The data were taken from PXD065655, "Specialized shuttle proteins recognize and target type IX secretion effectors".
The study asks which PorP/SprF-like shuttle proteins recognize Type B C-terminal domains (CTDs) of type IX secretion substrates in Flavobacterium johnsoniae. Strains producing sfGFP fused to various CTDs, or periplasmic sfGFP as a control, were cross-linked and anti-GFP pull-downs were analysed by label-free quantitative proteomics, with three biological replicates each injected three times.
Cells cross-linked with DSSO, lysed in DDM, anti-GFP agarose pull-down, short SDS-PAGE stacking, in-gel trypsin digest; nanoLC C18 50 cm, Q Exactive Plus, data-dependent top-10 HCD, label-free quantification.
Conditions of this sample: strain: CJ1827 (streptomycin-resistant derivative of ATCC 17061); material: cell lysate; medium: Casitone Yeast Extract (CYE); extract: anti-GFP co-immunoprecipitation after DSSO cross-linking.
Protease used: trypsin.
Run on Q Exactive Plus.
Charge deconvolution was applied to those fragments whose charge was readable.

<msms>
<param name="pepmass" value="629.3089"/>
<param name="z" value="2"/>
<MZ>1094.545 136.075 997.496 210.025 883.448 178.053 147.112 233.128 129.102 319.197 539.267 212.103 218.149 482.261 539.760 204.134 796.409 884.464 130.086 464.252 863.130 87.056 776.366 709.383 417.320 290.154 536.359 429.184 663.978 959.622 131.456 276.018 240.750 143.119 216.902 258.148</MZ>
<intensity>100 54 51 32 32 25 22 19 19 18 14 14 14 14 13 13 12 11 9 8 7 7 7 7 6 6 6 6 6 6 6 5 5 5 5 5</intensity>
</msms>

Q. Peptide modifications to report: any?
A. Negative.

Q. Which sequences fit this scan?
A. YPNSSNIYTAK [0.99]

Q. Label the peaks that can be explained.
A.
Imm-N: 87.056
y1-H2O+: 129.102
y1-NH3+: 130.086
Imm-Y: 136.075
y1+: 147.112
PN internal: 212.103
y2+: 218.149
a2+: 233.128
y3+: 319.197
y4-H2O+: 464.252
y4+: 482.261
y10-NH3++: 539.267
y6+: 709.383
b7+: 776.366
y7+: 796.409
y8+: 883.448
y9+: 997.496
y10+: 1094.545

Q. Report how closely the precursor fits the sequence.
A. The calculated value is m/z 629.3091, and the resulting error is -0.4 ppm.

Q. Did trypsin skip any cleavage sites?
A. Zero missed sites.